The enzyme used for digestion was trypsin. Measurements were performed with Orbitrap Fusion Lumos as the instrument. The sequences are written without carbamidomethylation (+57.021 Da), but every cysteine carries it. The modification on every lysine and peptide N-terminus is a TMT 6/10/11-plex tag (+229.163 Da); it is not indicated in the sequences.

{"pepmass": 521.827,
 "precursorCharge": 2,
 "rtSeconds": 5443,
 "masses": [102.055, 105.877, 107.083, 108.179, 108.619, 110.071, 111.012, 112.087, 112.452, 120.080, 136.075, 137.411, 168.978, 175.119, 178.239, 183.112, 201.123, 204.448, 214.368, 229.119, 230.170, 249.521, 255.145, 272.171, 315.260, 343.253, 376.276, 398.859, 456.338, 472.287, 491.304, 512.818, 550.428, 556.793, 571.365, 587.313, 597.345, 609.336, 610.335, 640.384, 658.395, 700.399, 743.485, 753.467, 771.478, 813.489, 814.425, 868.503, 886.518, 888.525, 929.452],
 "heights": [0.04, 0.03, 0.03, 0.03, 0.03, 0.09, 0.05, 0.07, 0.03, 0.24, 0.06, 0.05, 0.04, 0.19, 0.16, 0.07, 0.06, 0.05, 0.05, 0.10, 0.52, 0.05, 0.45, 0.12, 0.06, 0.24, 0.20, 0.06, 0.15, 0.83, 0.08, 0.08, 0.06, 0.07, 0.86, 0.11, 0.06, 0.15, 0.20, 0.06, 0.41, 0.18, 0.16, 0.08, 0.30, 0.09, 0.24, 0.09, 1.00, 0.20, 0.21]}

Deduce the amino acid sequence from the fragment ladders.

Given a precursor m/z of 521.827 and a charge of 2+, the neutral mass equals 1041.639 Da.

Start at 19.018 (water plus a proton) and follow the y series from the C-terminus:
y1 175.119: +156.101 = R
y2 272.171: +97.052 = P
y4 472.287: +200.116 = maybe L/I + S, or T + V; order not shown
y5 587.313: +115.026 = D
y6 700.399: +113.086 = L/I
Subtracting the last y ion from MH+: 342.25 = L/I with the terminal +229.16

Beginning at a proton (1.007), read the b ions from the N-terminus:
b1 343.253: +342.246 = L/I with the terminal +229.16
b2 456.338: +113.085 = L/I
b3 571.365: +115.027 = D
b4 658.395: +87.030 = S
b5 771.478: +113.083 = L/I
(MH+ - H2O) less the final b ion: 253.16 = maybe P + R; order not shown

The matched sequence, LLDSLPR, has a theoretical mass of 1041.639 Da. The mass differences alone cannot distinguish L from I.

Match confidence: 0.99
Identified fragments:
571.365,b3
472.287,y4
230.170,whole tag
255.145,y2-NH3
658.395,b4
771.478,b5
343.253,b1
175.119,y1
700.399,y6
743.485,a5
456.338,b2
272.171,y2
587.313,y5
229.119,int. LD
512.818,p-H2O^2
753.467,b5-H2O
183.112,int. SL-H2O
112.087,Imm-R-NH3
640.384,b4-H2O
315.260,a1
201.123,int. SL